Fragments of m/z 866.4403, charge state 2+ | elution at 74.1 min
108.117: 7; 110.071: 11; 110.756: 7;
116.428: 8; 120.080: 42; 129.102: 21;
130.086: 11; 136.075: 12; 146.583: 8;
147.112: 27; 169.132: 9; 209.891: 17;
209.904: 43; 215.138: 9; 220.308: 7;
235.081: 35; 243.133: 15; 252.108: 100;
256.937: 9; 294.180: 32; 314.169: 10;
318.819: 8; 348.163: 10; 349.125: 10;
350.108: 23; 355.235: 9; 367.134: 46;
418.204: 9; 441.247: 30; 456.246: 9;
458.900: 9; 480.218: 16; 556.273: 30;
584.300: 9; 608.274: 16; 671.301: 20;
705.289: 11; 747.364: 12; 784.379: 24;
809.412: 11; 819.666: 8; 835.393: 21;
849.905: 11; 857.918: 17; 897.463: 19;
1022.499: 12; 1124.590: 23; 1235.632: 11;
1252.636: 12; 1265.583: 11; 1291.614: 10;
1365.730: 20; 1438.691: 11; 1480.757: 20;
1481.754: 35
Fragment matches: 147.11 = y1+, 294.18 = y2+, 441.25 = y3+, 556.27 = y4+, 671.30 = y5+, 784.38 = y6+, 897.46 = y7+, 1124.59 = y9+, 1252.64 = y10+, 1365.73 = y11+, 1480.76 = y12+, 809.41 = y13++, 252.11 = b2+, 367.13 = b3+, 480.22 = b4+, 608.27 = b5+, 835.39 = b7+, 418.20 = b7++, 1291.61 = b11+, 1438.69 = b12+, 129.10 = y1-H2O+, 130.09 = y1-NH3+, 1235.63 = y10-NH3+, 235.08 = b2-NH3+, 349.13 = b3-H2O+, 350.11 = b3-NH3+, 705.29 = b6-NH3+, 857.92 = parent-NH3++, 110.07 = immonium H, 120.08 = immonium F, 1481.75 = y12+ 13C
Interpretation: NHDLQNLLLDDFFK
Conf.: almost certain, 99%
Explained intensity: 73%; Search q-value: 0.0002

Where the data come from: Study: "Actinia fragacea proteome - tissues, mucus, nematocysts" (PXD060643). The sample was sourced from Actinia fragacea. Sample details: extract: SDT buffer protein extract, trypsin digest. Digestion protease: trypsin. These spectra were measured on Q Exactive HF.